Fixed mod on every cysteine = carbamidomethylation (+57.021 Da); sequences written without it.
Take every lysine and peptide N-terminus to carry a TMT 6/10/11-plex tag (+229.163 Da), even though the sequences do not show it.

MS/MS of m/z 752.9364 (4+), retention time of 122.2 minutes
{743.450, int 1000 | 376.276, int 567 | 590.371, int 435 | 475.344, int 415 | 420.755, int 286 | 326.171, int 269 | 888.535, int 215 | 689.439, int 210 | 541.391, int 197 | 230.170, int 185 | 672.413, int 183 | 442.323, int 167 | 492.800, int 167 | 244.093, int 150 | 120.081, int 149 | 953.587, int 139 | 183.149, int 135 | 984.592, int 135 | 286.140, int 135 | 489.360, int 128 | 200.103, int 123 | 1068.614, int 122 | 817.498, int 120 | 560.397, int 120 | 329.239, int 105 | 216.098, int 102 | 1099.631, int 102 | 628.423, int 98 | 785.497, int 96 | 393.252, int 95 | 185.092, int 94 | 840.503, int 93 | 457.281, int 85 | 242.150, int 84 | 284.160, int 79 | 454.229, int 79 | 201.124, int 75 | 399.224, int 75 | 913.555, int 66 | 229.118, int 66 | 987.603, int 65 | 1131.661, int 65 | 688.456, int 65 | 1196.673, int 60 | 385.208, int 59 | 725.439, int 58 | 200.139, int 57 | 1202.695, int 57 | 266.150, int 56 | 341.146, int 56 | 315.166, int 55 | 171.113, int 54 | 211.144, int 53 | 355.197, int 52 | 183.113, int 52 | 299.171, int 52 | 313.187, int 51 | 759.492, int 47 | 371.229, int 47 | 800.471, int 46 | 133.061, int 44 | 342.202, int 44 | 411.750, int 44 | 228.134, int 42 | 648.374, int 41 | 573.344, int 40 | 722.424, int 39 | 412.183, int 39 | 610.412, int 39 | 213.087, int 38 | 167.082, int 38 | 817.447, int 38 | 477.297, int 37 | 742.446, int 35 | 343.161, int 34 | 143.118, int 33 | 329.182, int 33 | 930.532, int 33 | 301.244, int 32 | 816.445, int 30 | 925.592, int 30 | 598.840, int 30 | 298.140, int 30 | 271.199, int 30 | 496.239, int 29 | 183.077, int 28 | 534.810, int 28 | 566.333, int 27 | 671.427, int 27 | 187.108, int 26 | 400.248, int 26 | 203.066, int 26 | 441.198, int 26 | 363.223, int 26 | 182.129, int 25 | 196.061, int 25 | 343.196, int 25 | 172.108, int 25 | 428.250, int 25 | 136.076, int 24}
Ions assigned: 376.28 = y1 | 475.34 = y2 | 590.37 = y3 | 689.44 = y4 | 817.50 = y5 | 888.54 = y6 | 987.60 = y7 | 1202.70 = y9 | 329.24 = b1 | 442.32 = b2 | 541.39 = b3 | 628.42 = b4 | 743.45 = b5 | 840.50 = b6 | 953.59 = b7 | 1068.61 = b8 | 1196.67 = b9 | 573.34 = y3-NH3 | 671.43 = y4-H2O | 672.41 = y4-NH3 | 800.47 = y5-NH3 | 400.25 = y5-H2O 2+ | 610.41 = b4-H2O | 725.44 = b5-H2O | 301.24 = a1 | 925.59 = a7 | 143.12 = GL-CO internal | 171.11 = GL internal | 172.11 = AQ-CO internal | 183.11 = LS-H2O internal | 183.15 = PI-CO internal | 185.09 = DP-CO internal | 187.11 = VS internal | 200.10 = AQ internal | 200.14 = QV-CO internal | 201.12 = LS internal | 203.07 = SD internal | 211.14 = PI internal | 213.09 = DP internal | 216.10 = SQ internal | 228.13 = QV internal | 229.12 = ID internal | 244.09 = DQ internal | 286.14 = GLD internal | 299.17 = QVA internal | 315.17 = SQV internal | 326.17 = DPI internal | 329.18 = LSQ internal | 342.20 = LDI internal | 343.16 = DQV internal | 385.21 = VGLD internal | 399.22 = GLDI internal | 428.25 = LSQV internal | 441.20 = DPID internal | 454.23 = PIDQ internal | 230.17 = intact tag
Likeliest peptide: VLVSDPIDQVGLDILSQVAQVDVK
Chance of being right: 0.99
Backbone bonds with an ion: 17 of 23; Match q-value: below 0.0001; From protein: D-3-phosphoglycerate dehydrogenase (Synpcc7942_1501, Q31N38); Location: 21-44; Order not fixed by the main ion series: V10-L15, S16-Q17

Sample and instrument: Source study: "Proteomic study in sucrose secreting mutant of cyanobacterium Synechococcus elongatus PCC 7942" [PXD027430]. Sample organism: Synechococcus elongatus PCC 7942 = FACHB-805. Sample conditions: strain: PCC 7942. Protein cleavage by trypsin. Which instrument? Q Exactive HF.